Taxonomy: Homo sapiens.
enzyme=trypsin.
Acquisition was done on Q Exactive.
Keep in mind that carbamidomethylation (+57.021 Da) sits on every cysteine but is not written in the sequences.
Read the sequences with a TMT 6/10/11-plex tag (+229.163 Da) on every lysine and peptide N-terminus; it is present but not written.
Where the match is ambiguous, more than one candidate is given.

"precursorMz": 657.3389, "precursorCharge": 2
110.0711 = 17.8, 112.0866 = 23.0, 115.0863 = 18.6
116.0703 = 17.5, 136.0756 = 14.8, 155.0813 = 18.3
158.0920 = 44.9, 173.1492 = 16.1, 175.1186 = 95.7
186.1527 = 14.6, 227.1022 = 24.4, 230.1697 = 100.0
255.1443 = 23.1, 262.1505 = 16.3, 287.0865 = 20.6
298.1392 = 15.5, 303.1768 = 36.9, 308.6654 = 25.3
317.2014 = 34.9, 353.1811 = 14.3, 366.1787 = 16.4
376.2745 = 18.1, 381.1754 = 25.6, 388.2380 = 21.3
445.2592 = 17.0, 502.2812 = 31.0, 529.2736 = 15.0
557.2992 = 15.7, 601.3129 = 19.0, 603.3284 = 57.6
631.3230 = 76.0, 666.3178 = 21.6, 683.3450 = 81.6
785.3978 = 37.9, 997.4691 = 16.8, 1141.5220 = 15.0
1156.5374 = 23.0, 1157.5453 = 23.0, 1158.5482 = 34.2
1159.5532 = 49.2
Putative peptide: SAGGEPGPEAGR
Certainty: very high
Elemental formula: C51[13C]4H89N16[15N]O20 | Share of listed intensity explained: 66% | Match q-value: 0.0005 | Source protein: Protein Wiz (WIZ, O95785) | Organism: Homo sapiens | Order taken from the database: P6-G7, P8-E9, A10-G11
Fragment annotation: y1 (175.1186), y3 (303.1768), y5 (529.2736), y7 (683.3450), y11 (997.4691), b1 (317.2014), b2 (388.2380), b3 (445.2592), b4 (502.2812), b5 (631.3230), b7 (785.3978), y1-NH3 (158.0920), y7-NH3 (666.3178), a5 (603.3284), internal-PG (155.0813), internal-EP (227.1022), internal-PEA (298.1392), internal-EPGP (381.1754), imm. R-NH3 (112.0866), tag ion (230.1697)